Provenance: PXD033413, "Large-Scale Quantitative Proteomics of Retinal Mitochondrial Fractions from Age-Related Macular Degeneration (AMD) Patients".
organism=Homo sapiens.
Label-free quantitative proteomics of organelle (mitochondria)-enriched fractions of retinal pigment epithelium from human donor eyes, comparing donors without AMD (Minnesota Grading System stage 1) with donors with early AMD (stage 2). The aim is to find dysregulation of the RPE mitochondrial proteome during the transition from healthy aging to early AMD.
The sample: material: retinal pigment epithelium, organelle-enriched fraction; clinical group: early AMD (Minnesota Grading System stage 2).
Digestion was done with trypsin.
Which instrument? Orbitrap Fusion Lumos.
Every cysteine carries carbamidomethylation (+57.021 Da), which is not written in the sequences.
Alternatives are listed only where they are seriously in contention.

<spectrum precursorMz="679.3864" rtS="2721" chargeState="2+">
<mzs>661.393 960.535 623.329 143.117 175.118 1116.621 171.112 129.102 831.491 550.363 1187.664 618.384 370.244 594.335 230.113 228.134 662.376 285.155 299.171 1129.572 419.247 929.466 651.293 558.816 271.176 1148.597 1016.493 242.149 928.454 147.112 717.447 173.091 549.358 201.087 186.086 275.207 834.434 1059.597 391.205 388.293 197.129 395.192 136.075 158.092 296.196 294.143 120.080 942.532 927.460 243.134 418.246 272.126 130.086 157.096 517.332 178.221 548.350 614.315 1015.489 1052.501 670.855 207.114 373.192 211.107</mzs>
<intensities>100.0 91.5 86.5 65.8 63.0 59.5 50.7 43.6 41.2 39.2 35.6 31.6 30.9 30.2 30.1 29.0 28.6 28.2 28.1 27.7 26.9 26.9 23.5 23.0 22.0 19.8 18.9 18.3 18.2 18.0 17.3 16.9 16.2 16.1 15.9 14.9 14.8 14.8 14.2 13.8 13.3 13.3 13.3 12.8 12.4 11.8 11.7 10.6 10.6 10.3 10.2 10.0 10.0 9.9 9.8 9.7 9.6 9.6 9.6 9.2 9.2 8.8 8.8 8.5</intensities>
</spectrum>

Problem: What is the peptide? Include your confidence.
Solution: GLAGVENVTELKK [99%]

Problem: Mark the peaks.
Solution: 960.535 y8; 143.117 a2; 1116.621 y10; 171.112 b2; 129.102 y1-H2O; 831.491 y7; 1187.664 y11; 618.384 y5; 594.335 y11²⁺; 228.134 int AGV; 299.171 b4; 558.816 y10²⁺; 271.176 a4; 242.149 b3; 147.112 y1; 717.447 y6; 275.207 y2; 1059.597 y9; 388.293 y3; 942.532 y8-H2O; 130.086 y1-NH3; 517.332 y4

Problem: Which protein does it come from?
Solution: Glycogen phosphorylase, muscle form (PYGM, P11217), residues 18 to 30; the same sequence is also encoded elsewhere (other genes: 1).

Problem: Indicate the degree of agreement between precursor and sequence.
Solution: Expected m/z 679.3879; deviation -2.2 ppm.